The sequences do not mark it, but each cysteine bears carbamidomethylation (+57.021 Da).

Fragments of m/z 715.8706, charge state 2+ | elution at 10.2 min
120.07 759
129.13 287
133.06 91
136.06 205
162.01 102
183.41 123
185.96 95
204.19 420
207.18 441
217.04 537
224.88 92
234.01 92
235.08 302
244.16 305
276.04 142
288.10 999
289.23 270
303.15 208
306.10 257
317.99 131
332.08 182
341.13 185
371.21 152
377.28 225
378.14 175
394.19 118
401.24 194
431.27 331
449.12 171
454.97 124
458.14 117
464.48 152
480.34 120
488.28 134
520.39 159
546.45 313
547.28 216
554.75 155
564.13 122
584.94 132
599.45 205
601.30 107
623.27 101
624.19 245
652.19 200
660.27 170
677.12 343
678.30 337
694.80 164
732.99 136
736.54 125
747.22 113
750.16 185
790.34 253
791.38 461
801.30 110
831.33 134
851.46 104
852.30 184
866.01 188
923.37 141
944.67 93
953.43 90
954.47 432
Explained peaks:
| m/z | ion |
|---|---|
| 204.19 | y2 |
| 303.15 | y3 |
| 431.27 | y4 |
| 546.45 | y5 |
| 677.12 | y6 |
| 790.34 | y7 |
| 953.43 | y8 |
| 235.08 | b2 |
| 306.10 | b3 |
| 377.28 | b4 |
| 129.13 | y1-H2O |
| 660.27 | y6-NH3 |
| 217.04 | b2-H2O |
| 288.10 | b3-H2O |
| 623.27 | b6-H2O |
| 207.18 | a2 |
| 136.06 | Y immonium |
Top candidate: FSAATYLMDKVGK, 99%
Modified residues: none; Calculated monoisotopic mass: 1429.7275 Da; Intensity explained: 39%; Bond coverage: 10 of 12; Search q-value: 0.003; Precursor neutral mass: 1429.727 Da

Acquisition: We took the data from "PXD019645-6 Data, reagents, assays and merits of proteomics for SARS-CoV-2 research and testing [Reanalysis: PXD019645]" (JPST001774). enzyme=trypsin. The spectra were recorded on Orbitrap Fusion Lumos. Low-resolution MS/MS; allow 0.5 m/z on fragment masses.